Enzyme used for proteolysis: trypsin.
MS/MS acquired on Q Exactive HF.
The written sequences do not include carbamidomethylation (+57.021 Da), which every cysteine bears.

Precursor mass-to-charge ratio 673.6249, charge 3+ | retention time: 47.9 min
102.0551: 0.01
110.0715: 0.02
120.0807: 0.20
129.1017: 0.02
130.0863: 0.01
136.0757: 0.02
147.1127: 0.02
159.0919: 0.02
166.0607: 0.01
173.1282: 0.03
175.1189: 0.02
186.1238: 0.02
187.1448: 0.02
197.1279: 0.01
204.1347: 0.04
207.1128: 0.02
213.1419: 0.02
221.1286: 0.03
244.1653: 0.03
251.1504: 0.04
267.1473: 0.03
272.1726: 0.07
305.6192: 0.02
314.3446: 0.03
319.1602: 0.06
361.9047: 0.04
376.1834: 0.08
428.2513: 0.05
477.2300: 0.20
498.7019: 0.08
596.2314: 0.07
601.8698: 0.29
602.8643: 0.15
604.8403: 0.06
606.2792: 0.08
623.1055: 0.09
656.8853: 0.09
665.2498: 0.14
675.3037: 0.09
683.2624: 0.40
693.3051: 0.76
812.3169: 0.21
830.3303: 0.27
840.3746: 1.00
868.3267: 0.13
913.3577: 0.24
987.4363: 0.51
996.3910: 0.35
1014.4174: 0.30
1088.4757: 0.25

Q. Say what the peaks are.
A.
147.1127 → y1
204.1347 → y2
319.1602 → y3
376.1834 → y4
477.2300 → y5
606.2792 → y6
693.3051 → y7
840.3746 → y8
987.4363 → y9
251.1504 → b2
596.2314 → b5
683.2624 → b6
830.3303 → b7
129.1017 → y1-18
130.0863 → y1-17
186.1238 → y2-18
665.2498 → b6-18
812.3169 → b7-18
1014.4174 → b9-18
102.0551 → imm. E
110.0715 → imm. H
120.0807 → imm. F

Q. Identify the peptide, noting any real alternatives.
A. IHDDDSFTTFFSETGN[Deamidated]GK 99%

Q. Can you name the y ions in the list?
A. y1, y2, y3, y4, y5, y6, y7, y8 and y9.

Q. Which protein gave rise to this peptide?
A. Tubulin alpha-8 chain (TUBA8, Q2HJB8), residues 43 to 60.

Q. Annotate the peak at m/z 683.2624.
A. Peak at m/z 683.2624, assigned b6: the first 6 residues (IHDDDS), charge 1+.

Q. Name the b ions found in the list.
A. b2, b5, b6 and b7.